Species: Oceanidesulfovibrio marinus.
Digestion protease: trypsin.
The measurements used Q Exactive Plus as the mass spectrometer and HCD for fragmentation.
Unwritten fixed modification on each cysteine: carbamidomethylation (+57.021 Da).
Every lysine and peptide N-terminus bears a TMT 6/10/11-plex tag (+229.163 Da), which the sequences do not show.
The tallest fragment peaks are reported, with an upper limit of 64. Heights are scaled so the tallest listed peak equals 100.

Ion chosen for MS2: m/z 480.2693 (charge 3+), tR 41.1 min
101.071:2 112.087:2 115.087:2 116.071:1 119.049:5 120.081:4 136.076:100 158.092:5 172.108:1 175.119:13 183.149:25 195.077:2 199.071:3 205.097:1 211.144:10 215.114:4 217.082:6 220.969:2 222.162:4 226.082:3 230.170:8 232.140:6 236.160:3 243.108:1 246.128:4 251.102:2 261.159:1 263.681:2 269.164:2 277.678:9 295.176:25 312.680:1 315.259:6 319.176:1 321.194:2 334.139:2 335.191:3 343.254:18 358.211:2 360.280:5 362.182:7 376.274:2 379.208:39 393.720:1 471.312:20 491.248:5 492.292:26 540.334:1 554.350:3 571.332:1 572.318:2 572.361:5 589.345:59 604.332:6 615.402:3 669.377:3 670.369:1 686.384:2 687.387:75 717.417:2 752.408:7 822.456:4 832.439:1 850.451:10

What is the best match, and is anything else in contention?
IQTDYPIFGR
Confidence: 99%

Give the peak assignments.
{"Imm-Q": 101.071, "Imm-R-NH3": 112.087, "Imm-F": 120.081, "Imm-Y": 136.076, "y1-NH3": 158.092, "y1": 175.119, "PI-CO internal": 183.149, "TD-H2O internal": 199.071, "FG internal": 205.097, "PI internal": 211.144, "y2-NH3": 215.114, "TD internal": 217.082, "whole tag": 230.170, "y2": 232.140, "IF internal": 261.159, "y5²⁺": 295.176, "a1": 315.259, "b1": 343.254, "PIF internal": 358.211, "y3-NH3": 362.182, "y3": 379.208, "b2": 471.312, "y4": 492.292, "b3-H2O": 554.350, "y5-NH3": 572.318, "b3": 572.361, "y5": 589.345, "b4-H2O": 669.377, "b4": 687.387, "y6": 752.408, "a5": 822.456, "b5-H2O": 832.439, "b5": 850.451}

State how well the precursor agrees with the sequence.
With a calculated m/z of 480.2679, the error comes to +2.9 ppm.

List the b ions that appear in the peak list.
b1, b2, b3, b4 and b5.

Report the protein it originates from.
OmpA-like domain-containing protein (DQK91_12675, A0A6P1ZG84), residues 108 to 117.